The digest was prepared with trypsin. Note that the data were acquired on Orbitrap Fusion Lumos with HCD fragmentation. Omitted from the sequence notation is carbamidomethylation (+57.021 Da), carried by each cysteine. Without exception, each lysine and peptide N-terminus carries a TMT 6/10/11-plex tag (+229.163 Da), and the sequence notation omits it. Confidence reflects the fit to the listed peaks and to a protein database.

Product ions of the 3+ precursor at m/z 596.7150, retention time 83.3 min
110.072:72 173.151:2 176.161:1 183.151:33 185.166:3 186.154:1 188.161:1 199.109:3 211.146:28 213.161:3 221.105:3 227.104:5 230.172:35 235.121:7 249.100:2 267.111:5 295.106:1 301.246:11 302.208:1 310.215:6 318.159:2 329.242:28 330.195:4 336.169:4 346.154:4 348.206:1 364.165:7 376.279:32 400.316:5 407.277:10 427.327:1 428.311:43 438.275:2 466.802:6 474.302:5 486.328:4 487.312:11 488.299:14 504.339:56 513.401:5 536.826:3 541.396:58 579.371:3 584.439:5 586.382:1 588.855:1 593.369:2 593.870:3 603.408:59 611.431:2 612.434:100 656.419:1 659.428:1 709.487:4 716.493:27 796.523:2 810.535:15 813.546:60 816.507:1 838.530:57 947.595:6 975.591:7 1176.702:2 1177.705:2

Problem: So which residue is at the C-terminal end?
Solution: That is lysine (K).

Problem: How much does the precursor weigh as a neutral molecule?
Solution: Result 1787.123 Da; calc: (m/z − 1.00728) × 3.

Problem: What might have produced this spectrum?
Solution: VVLAPEHPLVQK
Estimated probability: 99%

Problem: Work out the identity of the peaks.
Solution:
612.434 → b4+
110.072 → Imm-H
813.546 → y5+
603.408 → y3+
541.396 → b3+
838.530 → b6+
504.339 → y2+
428.311 → b2+
230.172 → cleaved tag
183.151 → internal-PL-CO
376.279 → y1+
211.146 → internal-PL
329.242 → b1+
716.493 → y4+
810.535 → a6+
488.299 → b7++
301.246 → a1+
487.312 → y2-NH3+
407.277 → y5++
364.165 → internal-PEH
975.591 → b7+
235.121 → internal-HP
947.595 → a7+
310.215 → internal-PLV
227.104 → internal-PE
513.401 → a3+
584.439 → a4+
400.316 → a2+
267.111 → internal-EH
486.328 → y2-H2O+
709.487 → b5+
346.154 → internal-PEH-H2O
185.166 → internal-VL-CO
536.826 → b8++
199.109 → internal-PE-CO
213.161 → internal-VL
593.870 → b9++ iso1
249.100 → internal-EH-H2O
593.369 → b9++
438.275 → internal-PLVQ
1177.705 → y8+ iso1
1176.702 → y8+
796.523 → y5-NH3+
586.382 → y3-NH3+
588.855 → y8++
302.208 → y3++
348.206 → internal-HPL